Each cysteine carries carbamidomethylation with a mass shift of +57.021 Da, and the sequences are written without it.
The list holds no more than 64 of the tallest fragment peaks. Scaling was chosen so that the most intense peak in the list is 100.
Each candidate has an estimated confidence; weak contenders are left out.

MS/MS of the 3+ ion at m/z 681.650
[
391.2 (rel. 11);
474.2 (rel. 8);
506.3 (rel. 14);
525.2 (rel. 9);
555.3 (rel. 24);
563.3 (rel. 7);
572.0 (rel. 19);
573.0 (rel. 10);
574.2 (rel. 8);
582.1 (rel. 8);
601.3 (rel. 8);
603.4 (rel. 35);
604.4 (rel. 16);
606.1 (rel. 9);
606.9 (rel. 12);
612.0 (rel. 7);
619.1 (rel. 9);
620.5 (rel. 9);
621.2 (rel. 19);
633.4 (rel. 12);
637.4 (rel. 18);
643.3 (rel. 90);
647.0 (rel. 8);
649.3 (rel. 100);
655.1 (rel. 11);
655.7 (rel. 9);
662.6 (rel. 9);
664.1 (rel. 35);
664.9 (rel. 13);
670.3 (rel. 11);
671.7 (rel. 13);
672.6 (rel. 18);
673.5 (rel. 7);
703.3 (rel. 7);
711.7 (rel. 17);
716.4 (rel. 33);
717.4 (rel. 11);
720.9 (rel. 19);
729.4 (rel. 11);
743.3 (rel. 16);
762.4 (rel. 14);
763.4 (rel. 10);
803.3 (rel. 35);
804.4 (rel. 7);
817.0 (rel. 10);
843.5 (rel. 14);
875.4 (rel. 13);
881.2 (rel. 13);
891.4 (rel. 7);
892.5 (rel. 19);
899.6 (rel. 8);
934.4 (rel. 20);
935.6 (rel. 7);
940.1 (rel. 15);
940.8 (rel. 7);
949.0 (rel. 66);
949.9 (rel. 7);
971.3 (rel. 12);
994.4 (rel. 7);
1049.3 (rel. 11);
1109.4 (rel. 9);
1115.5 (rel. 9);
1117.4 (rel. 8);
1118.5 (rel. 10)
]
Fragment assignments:
ion	m/z
b9-H3PO4^2	506.3
b4 or y9^2	525.2
b9^2	555.3
b10-H3PO4^2	572.0
y10^2 or y15-H2O^3	582.1
y5	603.4
y5 iso1	604.4
b5-NH3 or b10^2	621.2
precursor-H3PO4^3	649.3
b11^2	664.1
b12-H3PO4^2	671.7
y12^2	703.3
y6	716.4
y6 iso1	717.4
b12^2	720.9
b13-H3PO4^2	729.4
y7	803.3
y7 iso1	804.4
y14^2	817.0
b15-H3PO4^2	843.5
b15^2	892.5
y8	934.4
y8 iso1	935.6
b16^2	949.0
b8	994.4
b9	1109.4
Peptide call: S[+79.9663]NENLDKIDMSLDDIIK (0.99)
Modifications: phosphorylation on S1
Explained intensity: 54%
Backbone bonds with an ion: 9 of 16
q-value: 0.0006
Protein's organism: Mus musculus

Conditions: This sample is of Mus musculus origin. Experimental condition: run type: fraction series; material: testis; extract: phosphopeptides, SCX-IMAC enrichment; fraction: 7. The proteins underwent trypsin digestion. Peptides were fragmented with CID and the spectra were recorded on LTQ Orbitrap. Expect fragment mass errors of up to 0.5 m/z.